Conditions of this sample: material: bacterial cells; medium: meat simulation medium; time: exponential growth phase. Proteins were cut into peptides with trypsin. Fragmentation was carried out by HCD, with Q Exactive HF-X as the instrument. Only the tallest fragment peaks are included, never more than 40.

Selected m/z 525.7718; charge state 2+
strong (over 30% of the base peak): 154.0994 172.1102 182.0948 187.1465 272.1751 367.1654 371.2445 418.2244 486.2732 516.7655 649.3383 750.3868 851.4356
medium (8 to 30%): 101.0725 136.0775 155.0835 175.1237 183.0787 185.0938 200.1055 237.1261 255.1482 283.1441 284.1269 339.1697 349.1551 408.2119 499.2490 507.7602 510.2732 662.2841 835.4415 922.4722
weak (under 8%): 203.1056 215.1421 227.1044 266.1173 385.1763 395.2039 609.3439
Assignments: y1 at 175.12; y2 at 272.18; y3 at 371.24; y4 at 486.27; y5 at 649.34; y6 at 750.39; y7 at 851.44; y8 at 922.47; b2 at 200.11; y2-NH3 at 255.15; b2-H2O at 182.09; b2-NH3 at 183.08; b3-H2O at 283.14; b3-NH3 at 284.13; b4-NH3 at 385.18; b6-H2O at 662.28; a1 at 101.07; a2 at 172.11; precursor-H2O++ at 516.77; internal TT-H2O at 185.09; internal TT at 203.11; imm Y at 136.08
ID: QATTYDVPR
Match probability: 99%
Alternatives: none
Modifications: none
Theoretical neutral mass: 1049.5142 Da
Precursor mass error: +14.1 ppm
Neutral mass: 1049.529 Da
Order not shown by the fragments: none